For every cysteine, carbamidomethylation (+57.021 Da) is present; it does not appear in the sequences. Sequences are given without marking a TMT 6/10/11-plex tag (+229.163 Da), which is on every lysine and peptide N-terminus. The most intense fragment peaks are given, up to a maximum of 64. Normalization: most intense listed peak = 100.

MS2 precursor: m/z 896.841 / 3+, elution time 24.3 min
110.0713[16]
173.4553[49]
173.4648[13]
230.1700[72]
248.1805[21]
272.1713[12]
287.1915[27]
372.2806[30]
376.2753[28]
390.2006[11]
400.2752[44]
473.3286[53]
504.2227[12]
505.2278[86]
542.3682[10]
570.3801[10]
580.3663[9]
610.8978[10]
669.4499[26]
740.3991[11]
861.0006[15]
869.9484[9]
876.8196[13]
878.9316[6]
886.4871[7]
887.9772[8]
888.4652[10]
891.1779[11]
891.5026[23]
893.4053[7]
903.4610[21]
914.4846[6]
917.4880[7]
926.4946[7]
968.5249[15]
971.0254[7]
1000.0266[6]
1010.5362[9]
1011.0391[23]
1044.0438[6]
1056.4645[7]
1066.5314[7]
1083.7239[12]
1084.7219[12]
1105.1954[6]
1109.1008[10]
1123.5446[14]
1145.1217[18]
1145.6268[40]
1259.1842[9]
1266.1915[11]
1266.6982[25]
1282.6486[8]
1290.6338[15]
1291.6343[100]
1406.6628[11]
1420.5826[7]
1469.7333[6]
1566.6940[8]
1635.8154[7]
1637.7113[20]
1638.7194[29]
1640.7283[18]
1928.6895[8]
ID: GIPNIEDAENWHGKPVPK
Conf.: confident
Other possibilities: none found
Modifications: only the fixed ones
Elemental formula: C114[13C]12H197N28[15N]3O33
Theoretical neutral mass: 2687.5004 Da
Bond coverage: 9 of 17
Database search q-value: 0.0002
Protein match: Transketolase-like protein 2 (TKTL2, Q9H0I9)
Species: Homo sapiens
Neutral mass: 2687.501 Da
Residues the ladder does not order: P3-D7, A8-N10, G13-K14, P15-V16
Ions assigned:
110.07,immonium H
230.17,whole tag
287.19,b1
372.28,a2
376.28,y1
400.28,b2
473.33,y2
542.37,y6++
610.90,y7++
669.45,y4
861.00,y11++
968.52,b7
1010.54,b14++
1083.72,y6
1084.72,y6 13C
1145.12,y16++
1145.63,y16++ 13C
1282.65,b10

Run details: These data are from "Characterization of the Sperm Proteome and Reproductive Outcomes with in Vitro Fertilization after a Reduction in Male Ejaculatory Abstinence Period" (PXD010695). Taxonomy: Homo sapiens. Sample conditions: material: sperm from semen; clinical group: normal. The protein sample was treated with trypsin for digestion. Acquisition details: instrument Orbitrap Fusion, fragmentation HCD.